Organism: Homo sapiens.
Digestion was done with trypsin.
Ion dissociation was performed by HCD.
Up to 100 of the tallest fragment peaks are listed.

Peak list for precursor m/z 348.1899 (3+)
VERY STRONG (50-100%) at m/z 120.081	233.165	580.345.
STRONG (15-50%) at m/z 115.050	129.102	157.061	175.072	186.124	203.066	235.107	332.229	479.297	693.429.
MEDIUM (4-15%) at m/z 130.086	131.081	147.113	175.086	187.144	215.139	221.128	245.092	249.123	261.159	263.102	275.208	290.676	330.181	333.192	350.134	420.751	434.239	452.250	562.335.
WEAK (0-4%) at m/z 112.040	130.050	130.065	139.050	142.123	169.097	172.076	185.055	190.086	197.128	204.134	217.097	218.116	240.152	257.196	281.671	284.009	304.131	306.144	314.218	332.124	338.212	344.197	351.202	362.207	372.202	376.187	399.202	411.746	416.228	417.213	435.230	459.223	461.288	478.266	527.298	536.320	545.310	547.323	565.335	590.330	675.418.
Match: SDFITFGKK, probability 0.99
Formula: C49H75N11O14 | Precursor mass error: -1.6 ppm | Intensity explained: 82% | Bonds covered: 8 of 8 | Observed mass: 1041.548 Da | Order taken from the database: none
Labelled peaks: 147.113 (y1); 275.208 (y2); 332.229 (y3); 479.297 (y4); 240.152 (y4++); 580.345 (y5); 290.676 (y5++); 693.429 (y6); 420.751 (y7++); 478.266 (y8++); 203.066 (b2); 350.134 (b3); 129.102 (y1-H2O); 130.086 (y1-NH3); 257.196 (y2-H2O); 314.218 (y3-H2O); 461.288 (y4-H2O); 562.335 (y5-H2O); 281.671 (y5-H2O++); 675.418 (y6-H2O); 338.212 (y6-H2O++); 411.746 (y7-H2O++); 185.055 (b2-H2O); 332.124 (b3-H2O); 175.072 (a2); 186.124 (GK internal); 187.144 (IT-CO internal); 197.128 (IT-H2O internal); 215.139 (IT internal); 221.128 (TF-CO internal); 233.165 (FI-CO internal); 235.107 (DF-CO internal); 249.123 (TF internal); 261.159 (FI internal); 263.102 (DF internal); 306.144 (TFG internal); 333.192 (FGK internal); 344.197 (FIT-H2O internal); 362.207 (FIT internal); 376.187 (DFI internal); 434.239 (TFGK internal); 120.081 (imm F)